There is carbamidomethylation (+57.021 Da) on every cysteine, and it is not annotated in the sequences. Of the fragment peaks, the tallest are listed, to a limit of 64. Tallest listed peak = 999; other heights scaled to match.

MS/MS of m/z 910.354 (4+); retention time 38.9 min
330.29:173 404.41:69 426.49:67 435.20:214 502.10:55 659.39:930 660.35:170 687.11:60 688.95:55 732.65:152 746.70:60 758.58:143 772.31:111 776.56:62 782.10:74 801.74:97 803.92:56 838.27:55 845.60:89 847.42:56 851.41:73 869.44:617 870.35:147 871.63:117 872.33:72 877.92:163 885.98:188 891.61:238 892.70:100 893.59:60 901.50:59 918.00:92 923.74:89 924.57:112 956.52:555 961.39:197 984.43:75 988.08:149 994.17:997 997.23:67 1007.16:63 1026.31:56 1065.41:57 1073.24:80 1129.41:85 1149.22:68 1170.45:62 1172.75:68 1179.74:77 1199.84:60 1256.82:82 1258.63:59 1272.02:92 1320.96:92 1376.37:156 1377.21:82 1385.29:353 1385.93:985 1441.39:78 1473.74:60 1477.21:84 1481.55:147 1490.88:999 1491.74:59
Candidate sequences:
1. SQSELDDQHDYDS[+79.9663]VAS[+79.9663]DEDTDQEPLPSAGATR (confidence 0.20)
2. SQSELDDQHDYDSVAS[+79.9663]DEDT[+79.9663]DQEPLPSAGATR (confidence 0.15)
3. SQSELDDQHDYDS[+79.9663]VASDEDT[+79.9663]DQEPLPSAGATR (confidence 0.10)
4. SQS[+79.9663]ELDDQHDYDSVAS[+79.9663]DEDTDQEPLPSAGATR (confidence 0.10)
Localization is not certain.
Observed mass: 3637.387 Da
Ion assignments under the best match: 404.41 (y4+), 659.39 (y7+), 772.31 (y8+), 869.44 (y9+), 435.20 (y9++), 1149.22 (b19++), 1256.82 (b21++), 1320.96 (b22++), 1385.93 (b23++), 1490.88 (b25++), 801.74 (b14-H3PO4++), 1272.02 (b22-H3PO4++), 1376.37 (b23-H2O++), 330.29 (y7++ or y3-NH3+), 870.35 (y9+ isotope)

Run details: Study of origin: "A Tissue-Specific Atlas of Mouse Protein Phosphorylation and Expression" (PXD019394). Origin (species): Mus musculus. Sample details: run type: fraction series; material: testis; extract: phosphopeptides, SCX-IMAC enrichment; fraction: 6. Proteolysis was carried out with trypsin. Mass spectrometer: LTQ Orbitrap. Fragmentation method: CID. Low-resolution MS/MS; allow 0.5 m/z on fragment masses.